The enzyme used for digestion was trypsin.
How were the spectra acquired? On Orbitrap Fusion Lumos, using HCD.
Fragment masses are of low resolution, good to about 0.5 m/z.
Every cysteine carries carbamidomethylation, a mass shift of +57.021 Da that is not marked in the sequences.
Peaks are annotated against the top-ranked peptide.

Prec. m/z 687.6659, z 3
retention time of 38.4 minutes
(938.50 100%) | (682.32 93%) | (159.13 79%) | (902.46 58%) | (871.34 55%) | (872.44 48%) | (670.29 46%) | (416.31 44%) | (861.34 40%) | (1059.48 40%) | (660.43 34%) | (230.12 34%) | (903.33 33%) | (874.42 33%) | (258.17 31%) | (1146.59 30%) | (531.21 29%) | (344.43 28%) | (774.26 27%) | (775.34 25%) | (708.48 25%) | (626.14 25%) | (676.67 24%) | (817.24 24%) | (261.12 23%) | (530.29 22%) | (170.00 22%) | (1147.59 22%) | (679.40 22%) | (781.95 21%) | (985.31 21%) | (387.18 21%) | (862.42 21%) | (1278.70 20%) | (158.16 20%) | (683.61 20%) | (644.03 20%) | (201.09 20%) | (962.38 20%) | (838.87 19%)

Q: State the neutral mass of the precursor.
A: 2059.976 Da, from (m/z − 1.00728) × 3.

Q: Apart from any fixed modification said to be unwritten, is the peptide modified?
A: Modifications to report: none.

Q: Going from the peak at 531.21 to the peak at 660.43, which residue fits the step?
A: Difference 129.22, in line with glutamate (E) (residue mass 129.04).

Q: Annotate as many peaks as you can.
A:
416.31,y3 +LRK
531.21,y4 +D
660.43,y5 +E
774.26,y6 +N
861.34,y7 +S
962.38,y8 +T
1059.48,y9 +P
530.29,y9 2+
1146.59,y10 +S
902.46,y15 2+
258.17,b2 +WA
387.18,b3 +E
644.03,b11 2+
230.12,a2
159.13,imm W
862.42,y7 13C
1147.59,y10 13C

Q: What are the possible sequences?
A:
* WAELFHMSPTSNEDLRK	99%

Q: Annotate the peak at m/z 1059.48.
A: Peak at m/z 1059.48, assigned y9: the last 9 residues (PTSNEDLRK), charge 1+.